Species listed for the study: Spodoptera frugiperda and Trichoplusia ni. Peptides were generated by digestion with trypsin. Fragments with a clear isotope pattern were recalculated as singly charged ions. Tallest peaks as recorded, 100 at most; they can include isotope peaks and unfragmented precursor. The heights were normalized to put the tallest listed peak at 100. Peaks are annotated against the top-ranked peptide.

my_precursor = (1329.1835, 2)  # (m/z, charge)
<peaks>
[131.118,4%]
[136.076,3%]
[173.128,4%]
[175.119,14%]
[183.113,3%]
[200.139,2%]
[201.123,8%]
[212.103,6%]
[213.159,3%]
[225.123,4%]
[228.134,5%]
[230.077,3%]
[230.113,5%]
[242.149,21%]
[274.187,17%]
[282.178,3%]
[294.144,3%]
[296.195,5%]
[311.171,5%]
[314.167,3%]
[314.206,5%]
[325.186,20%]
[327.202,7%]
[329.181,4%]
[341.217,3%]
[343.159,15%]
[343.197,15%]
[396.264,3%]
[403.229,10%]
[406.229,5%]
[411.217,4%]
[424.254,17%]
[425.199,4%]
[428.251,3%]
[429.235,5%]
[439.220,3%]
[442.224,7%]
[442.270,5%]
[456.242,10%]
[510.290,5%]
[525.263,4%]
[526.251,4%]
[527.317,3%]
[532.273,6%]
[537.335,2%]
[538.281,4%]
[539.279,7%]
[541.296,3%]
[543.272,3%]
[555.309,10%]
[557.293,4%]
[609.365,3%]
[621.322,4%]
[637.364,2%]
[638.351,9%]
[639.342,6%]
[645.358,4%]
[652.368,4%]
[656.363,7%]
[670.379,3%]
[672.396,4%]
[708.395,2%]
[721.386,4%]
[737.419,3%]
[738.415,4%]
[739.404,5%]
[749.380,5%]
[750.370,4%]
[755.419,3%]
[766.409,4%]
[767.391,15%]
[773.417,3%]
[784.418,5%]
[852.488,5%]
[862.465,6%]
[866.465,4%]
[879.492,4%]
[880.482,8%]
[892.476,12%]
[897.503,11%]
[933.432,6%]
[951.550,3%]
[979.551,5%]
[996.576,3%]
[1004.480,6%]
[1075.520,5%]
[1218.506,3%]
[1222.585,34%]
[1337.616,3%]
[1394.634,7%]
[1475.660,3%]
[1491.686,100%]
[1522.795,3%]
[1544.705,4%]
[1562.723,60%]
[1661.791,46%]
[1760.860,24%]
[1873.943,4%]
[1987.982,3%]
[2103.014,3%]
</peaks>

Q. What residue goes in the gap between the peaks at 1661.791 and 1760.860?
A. Delta = 99.069; match: valine (V) (residue mass 99.068).

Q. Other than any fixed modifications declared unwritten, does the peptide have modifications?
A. Yes. Modification entry: carbamidomethylation on C18.

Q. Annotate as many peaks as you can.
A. int. TV-CO = 173.128; y1 = 175.119; int. TV-H2O = 183.113; int. NL-CO = 200.139; int. TV = 201.123; int. QT-H2O = 212.103; int. VL = 213.159; b2-NH3 = 225.123; int. NL = 228.134; int. DN = 230.077; int. QT = 230.113; b2 = 242.149; y2 = 274.187; int. TVL-H2O = 296.195; int. QTV-H2O = 311.171; int. TVL = 314.206; b3-H2O = 325.186; int. NLV = 327.202; int. QTV = 329.181; int. LDN = 343.159; b3 = 343.197; y3 = 403.229; b4-H2O = 424.254; int. TVLD = 429.235; b4 = 442.270; int. LDNL = 456.242; y4 = 532.273; b5-H2O = 537.335; y5 = 645.358; b6-H2O = 652.368; b6 = 670.379; b7-H2O = 766.409; b7-NH3 = 767.391; y6 = 773.417; b7 = 784.418; b8-H2O = 879.492; b8-NH3 = 880.482; b8 = 897.503; b9-NH3 = 979.551; b9 = 996.576; y8 = 1004.480; y9 = 1075.520; y10 = 1222.585; y11 = 1337.616; y12 = 1394.634; y13 = 1491.686; y14-H2O = 1544.705; y14 = 1562.723; y15 = 1661.791; y16 = 1760.860; y17 = 1873.943; y18 = 1987.982; y19 = 2103.014

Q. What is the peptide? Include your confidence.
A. LQTVLDNLVVAPGDFAAC[Carbamidomethyl]QLEEVR
Confidence in the match: 0.99

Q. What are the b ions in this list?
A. b2, b3, b4, b6, b7, b8 and b9.

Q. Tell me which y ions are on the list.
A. y1, y2, y3, y4, y5, y6, y8, y9, y10, y11, y12, y13, y14, y15, y16, y17, y18 and y19.

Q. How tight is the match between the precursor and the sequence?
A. The calculated m/z comes out at 1329.1838, for an error of -0.2 ppm.